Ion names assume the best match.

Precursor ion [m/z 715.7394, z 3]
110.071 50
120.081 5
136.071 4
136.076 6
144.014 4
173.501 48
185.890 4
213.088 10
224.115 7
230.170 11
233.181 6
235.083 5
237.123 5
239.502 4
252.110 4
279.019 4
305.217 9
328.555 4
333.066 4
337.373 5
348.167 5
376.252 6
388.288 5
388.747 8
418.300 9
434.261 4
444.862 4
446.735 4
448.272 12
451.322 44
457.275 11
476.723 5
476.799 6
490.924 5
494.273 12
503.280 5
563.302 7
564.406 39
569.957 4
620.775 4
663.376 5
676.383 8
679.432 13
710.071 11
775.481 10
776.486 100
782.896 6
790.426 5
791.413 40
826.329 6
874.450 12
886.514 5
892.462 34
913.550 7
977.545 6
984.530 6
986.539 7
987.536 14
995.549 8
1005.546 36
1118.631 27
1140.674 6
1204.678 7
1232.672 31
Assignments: 451.32 is y1 +K[+304.2071], 564.41 is y2 +I, 679.43 is y3 +D, 776.49 is y4 +P, 388.75 is y4²⁺, 913.55 is y5 +H, 457.28 is y5²⁺, 1140.67 is y7 +LN, 434.26 is b1 +[+304.2071]-E, 563.30 is b2 +E, 676.38 is b3 +L, 791.41 is b4 +D, 892.46 is b5 +T, 1005.55 is b6 +L, 1118.63 is b7 +L, 1232.67 is b8 +N, 448.27 is y5-H2O²⁺, 874.45 is b5-H2O, 987.54 is b6-H2O, 782.90 is b11-NH3²⁺, 977.55 is a6, 1204.68 is a8, 710.07 is parent-NH3³⁺, 213.09 is internal-PD, 224.12 is internal-NH-CO, 252.11 is internal-NH, 110.07 is Imm-H, 305.22 is tag ion
ID: [+304.2071]-EELDTLLNHPDIK[+304.2071] (0.99)
Mods: a TMTpro tag on the N-terminus and a TMTpro tag on K13; Mass error: -0.5 ppm; Bond coverage: 12 of 12; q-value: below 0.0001; Protein match: ADP-ribosylation factor-like protein 6 (Arl6, O88848); Protein positions: 107-119; Organism: Mus musculus; Order taken from the database: none

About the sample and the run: Species of origin: Mus musculus. The protease here was trypsin. Fragmentation by HCD; spectra measured on Orbitrap Fusion.